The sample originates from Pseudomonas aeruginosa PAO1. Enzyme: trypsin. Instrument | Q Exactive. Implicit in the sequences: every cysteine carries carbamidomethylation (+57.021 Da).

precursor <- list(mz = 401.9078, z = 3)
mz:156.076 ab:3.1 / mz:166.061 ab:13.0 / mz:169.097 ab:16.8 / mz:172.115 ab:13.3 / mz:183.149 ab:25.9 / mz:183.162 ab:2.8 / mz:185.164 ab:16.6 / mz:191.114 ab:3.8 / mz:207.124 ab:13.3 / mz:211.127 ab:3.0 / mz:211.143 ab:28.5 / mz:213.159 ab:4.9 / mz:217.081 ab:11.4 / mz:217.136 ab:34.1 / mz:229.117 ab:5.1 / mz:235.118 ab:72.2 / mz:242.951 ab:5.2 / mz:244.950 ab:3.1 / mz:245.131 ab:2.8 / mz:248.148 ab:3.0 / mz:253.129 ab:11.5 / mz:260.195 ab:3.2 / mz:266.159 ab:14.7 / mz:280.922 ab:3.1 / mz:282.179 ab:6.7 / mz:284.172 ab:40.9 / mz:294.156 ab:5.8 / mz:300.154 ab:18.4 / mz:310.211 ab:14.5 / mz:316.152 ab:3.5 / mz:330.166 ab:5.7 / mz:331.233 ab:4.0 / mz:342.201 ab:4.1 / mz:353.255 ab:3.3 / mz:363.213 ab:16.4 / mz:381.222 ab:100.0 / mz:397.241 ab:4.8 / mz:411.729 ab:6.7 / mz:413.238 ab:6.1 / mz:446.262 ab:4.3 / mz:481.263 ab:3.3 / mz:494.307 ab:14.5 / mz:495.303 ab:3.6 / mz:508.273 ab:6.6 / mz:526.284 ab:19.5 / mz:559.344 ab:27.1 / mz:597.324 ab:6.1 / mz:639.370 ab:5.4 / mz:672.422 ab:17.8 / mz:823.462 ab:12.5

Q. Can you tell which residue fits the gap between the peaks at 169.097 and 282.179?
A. Measured gap 113.082 versus residue mass 113.084: a match to leucine or isoleucine (L/I).

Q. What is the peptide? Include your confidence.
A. APLVSEIIPHK
Reliability: 0.99

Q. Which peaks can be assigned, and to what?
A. b2 at 169.097, y3^2+ at 191.114, y2-H2O at 266.159, b3 at 282.179, y2 at 284.172, PLV internal at 310.211, VSE internal at 316.152, SEI internal at 330.166, y3-H2O at 363.213, y3 at 381.222, PLVS internal at 397.241, y4 at 494.307, PLVSE internal at 526.284, b6 at 597.324, PLVSEI internal at 639.370, y7 at 823.462

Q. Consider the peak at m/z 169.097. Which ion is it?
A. What appears at m/z 169.097 is b2, namely the first 2 residues (AP), charge 1+.